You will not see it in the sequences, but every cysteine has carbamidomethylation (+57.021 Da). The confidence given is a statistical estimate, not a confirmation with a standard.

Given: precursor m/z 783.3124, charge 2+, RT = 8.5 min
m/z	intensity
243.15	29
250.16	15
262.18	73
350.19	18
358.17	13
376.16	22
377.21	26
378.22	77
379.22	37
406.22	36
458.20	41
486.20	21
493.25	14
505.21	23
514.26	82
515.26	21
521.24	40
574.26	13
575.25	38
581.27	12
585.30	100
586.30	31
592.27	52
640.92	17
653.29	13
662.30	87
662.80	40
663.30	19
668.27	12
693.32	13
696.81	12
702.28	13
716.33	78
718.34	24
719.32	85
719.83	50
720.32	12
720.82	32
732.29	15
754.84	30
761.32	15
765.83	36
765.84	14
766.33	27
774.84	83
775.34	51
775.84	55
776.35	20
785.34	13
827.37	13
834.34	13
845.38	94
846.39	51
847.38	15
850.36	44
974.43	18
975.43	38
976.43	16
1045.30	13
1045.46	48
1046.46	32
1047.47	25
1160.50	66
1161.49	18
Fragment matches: 262.18 is y2, 377.21 is y3, 514.26 is y4, 585.30 is y5, 716.33 is y6, 845.38 is y7, 974.43 is y8, 1045.46 is y9, 1160.50 is y10, 662.30 is y11(2+), 719.32 is y12(2+), 754.84 is y13(2+), 243.15 is b3, 406.22 is b4, 521.24 is b5, 592.27 is b6, 850.36 is b8, 827.37 is y7-18, 574.26 is b6-18, 575.25 is b6-17, 378.22 is a4, 493.25 is a5, 693.32 is a7, 515.26 is y4 M+1, 586.30 is y5 M+1, 846.39 is y7 M+1, 1046.46 is y9 M+1, 1161.49 is y10 M+1
Sequences that fit: {"GANYDAEEMAHDDK": 0.99}
Chemical formula: C63H92N18O27S | Calculated mass: 1564.6100 Da | Error: +0.2 ppm | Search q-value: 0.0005 | Protein match: High-affinity hexose transporter HXT6 (HXT6, P39003) | Residues: 547-560 | Organism: Saccharomyces cerevisiae | Precursor neutral mass: 1564.610 Da | Order not fixed by the main ion series: D13-K14

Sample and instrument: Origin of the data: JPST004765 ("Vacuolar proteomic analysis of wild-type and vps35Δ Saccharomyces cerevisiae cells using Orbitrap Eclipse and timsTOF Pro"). The sample comes from Saccharomyces cerevisiae. Conditions of this sample: strain: BY4741; material: isolated vacuoles; genotype: vps35 deletion; time: stationary phase. The protease used was trypsin. The fragment scans are low resolution (about ±0.5 m/z).